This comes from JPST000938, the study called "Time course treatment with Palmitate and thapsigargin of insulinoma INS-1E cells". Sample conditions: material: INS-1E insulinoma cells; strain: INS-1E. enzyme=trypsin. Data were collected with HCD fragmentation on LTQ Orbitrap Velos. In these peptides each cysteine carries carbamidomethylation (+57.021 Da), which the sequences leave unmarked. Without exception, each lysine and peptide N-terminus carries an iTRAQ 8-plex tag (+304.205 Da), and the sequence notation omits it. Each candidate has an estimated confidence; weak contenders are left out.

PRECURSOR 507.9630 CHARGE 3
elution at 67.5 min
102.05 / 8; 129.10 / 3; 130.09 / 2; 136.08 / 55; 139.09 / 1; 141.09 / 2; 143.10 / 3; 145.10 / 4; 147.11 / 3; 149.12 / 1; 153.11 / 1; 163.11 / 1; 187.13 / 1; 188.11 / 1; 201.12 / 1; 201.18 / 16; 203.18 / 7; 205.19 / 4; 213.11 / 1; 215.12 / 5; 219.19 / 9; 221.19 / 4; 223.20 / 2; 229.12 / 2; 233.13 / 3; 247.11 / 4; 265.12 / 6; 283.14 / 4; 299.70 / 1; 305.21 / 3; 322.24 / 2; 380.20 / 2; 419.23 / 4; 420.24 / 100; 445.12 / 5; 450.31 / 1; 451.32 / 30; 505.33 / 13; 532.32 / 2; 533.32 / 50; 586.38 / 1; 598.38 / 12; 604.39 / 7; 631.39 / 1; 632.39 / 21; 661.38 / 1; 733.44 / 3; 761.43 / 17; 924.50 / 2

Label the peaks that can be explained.
451.32	y1 +K
598.38	y2 +F
299.70	y2++
420.24	b1 +D
533.32	b2 +L
632.39	b3 +V
761.43	b4 +E
924.50	b5 +Y
505.33	a2
604.39	a3
733.44	a4
201.12	VE-CO internal
229.12	VE internal
102.05	E immonium
136.08	Y immonium
305.21	whole tag

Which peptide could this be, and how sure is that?
DLVEYFK
Reliability: confident

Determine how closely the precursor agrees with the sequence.
From the calculated m/z, 507.9639, an error of -1.9 ppm follows.

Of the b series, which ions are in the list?
b1, b2, b3, b4 and b5.

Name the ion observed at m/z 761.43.
m/z 761.43 is due to b4, that is, the first 4 residues (DLVE), charge 1+.

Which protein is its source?
Atlastin GTPase 2 (Atl2, A0ABK0L7Q4, Rattus norvegicus), residues 351 to 357; the same sequence is also encoded elsewhere (other genes: 1).